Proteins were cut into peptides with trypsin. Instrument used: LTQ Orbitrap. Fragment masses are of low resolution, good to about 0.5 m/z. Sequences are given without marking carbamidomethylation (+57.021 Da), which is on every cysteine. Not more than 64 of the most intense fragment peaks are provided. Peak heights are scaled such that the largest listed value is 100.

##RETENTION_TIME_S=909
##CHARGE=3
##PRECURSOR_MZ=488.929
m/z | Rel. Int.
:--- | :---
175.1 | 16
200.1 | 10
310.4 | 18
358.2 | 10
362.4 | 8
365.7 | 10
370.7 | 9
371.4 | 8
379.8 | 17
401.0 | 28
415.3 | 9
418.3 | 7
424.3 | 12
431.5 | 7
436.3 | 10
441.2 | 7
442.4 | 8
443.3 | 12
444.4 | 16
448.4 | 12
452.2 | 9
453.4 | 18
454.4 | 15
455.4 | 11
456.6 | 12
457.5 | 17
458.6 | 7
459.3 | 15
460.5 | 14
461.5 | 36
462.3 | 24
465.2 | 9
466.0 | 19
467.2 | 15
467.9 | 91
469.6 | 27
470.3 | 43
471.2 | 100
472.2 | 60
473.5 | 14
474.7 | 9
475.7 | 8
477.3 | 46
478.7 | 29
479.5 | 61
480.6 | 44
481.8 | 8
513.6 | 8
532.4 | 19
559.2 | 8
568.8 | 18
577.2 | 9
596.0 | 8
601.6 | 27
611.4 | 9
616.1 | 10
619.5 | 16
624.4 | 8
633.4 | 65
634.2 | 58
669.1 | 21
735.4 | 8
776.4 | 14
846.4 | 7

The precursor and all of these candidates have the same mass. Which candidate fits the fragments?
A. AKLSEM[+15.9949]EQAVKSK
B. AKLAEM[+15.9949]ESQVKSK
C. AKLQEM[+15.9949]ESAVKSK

AKLQEM[+15.9949]ESAVKSK, labeled C. Matched b and y ions stand at 8 for A, 7 for B and 13 for C.

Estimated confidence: almost certain
Annotated peaks: 200.1 b2; 310.4 y6^2; 362.4 y3; 441.2 b4; 444.4 y4-NH3; 448.4 y8^2; 461.5 y4; 532.4 y5; 577.2 y10^2; 619.5 y6; 624.4 y11-H2O^2; 633.4 y11^2; 846.4 b7